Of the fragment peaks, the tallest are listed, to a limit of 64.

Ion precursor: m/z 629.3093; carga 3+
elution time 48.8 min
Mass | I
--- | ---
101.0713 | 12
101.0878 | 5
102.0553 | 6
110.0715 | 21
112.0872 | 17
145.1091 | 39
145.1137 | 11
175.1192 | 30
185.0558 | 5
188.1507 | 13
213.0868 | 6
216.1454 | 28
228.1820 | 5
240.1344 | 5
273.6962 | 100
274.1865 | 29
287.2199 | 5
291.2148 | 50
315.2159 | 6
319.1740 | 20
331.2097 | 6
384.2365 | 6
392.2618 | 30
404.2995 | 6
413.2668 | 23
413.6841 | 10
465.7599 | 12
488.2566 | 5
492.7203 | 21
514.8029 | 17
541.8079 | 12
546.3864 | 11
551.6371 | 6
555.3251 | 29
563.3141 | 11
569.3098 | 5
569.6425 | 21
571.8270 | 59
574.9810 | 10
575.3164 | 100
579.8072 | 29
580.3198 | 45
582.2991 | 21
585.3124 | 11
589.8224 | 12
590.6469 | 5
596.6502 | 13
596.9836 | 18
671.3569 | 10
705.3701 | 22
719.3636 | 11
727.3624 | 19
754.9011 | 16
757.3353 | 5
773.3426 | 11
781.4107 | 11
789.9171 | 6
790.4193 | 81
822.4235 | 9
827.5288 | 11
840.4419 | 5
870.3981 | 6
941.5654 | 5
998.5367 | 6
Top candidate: (itraq4)-AVS(ph)M(ox)DNSNK(itraq4)YTK(itraq4)
ID confidence: firm, 99%
Molecular formula: C68[13C]9H129N19[15N]3O28PS; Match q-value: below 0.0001; Source protein: Forkhead box protein O3 (Foxo3, Q9WVH4); Location: 250-261; Neutral mass: 1884.906 Da
Ion assignments: 291.21 is y1 | 392.26 is y2 | 555.33 is y3 | 827.53 is y4 | 941.57 is y5 | 514.80 is y6 2+ | 571.83 is y7 2+ | 216.15 is b1 | 315.22 is b2 | 274.19 is y1-NH3 | 563.31 is y7-NH3 2+ | 384.24 is b3-H3PO4 | 188.15 is a1 | 287.22 is a2 | 596.65 is precursor-H3PO4 3+ | 145.11 is cleaved tag | 596.98 is precursor-H3PO4 3+ isotope

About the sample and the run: Taxonomy: Mus musculus. Experimental condition: material: primary astrocytes; extract: singly phosphorylated peptides; fraction: 2. The proteins underwent trypsin digestion. Instrument of acquisition: Q Exactive.